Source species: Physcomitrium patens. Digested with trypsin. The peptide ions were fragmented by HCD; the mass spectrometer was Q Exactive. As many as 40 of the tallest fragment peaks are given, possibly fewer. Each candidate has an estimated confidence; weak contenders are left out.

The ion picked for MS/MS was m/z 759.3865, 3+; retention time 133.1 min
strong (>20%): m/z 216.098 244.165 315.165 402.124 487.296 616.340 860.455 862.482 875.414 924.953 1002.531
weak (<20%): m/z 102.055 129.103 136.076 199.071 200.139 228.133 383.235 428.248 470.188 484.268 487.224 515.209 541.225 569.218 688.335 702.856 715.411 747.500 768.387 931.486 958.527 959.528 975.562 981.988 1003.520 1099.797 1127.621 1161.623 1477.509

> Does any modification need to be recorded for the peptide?
None to report.

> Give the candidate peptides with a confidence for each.
1. TNVLVSEENEDAIFVEPSKR	firm, 99%

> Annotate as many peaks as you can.
102.055 imm. E, 199.071 b2-NH3, 216.098 b2, 315.165 b3, 428.248 b4, 487.296 y4, 616.340 y5, 702.856 y12^2, 715.411 y6, 862.482 y7, 875.414 y15^2, 924.953 y16^2, 958.527 y8-NH3, 975.562 y8, 1161.623 y10